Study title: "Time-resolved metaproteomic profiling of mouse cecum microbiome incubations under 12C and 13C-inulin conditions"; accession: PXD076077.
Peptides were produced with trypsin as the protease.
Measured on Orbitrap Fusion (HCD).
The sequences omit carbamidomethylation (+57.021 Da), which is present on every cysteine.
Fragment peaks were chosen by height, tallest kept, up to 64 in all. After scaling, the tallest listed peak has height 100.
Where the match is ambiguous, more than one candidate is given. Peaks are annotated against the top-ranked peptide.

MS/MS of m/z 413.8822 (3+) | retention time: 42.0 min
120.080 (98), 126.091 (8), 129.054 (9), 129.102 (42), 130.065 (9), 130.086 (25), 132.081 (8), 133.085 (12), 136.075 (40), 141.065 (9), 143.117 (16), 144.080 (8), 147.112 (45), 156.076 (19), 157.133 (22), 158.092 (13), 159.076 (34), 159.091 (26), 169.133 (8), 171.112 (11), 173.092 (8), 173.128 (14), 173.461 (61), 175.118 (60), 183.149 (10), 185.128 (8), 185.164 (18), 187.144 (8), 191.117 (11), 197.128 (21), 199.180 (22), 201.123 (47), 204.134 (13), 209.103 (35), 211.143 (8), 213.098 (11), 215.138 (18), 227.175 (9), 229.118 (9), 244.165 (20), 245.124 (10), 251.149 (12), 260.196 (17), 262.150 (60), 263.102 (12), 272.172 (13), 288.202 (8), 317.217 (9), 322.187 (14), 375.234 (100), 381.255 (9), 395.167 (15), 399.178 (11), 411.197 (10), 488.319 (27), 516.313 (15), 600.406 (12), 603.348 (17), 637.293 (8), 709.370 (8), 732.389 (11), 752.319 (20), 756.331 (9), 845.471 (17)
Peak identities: 158.092 -> y1-NH3, 159.076 -> a2, 175.118 -> y1, 245.124 -> y2-NH3, 262.150 -> y2, 322.187 -> AHL internal, 375.234 -> y3, 395.167 -> b4, 488.319 -> y4, 603.348 -> y5, 637.293 -> b6, 732.389 -> y6, 752.319 -> b7, 845.471 -> y7
Candidate: DAAHLEDILSR - confident
Modifications: none
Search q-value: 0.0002
Observed mass: 1238.625 Da
Residues whose order the peaks leave open: D1-H4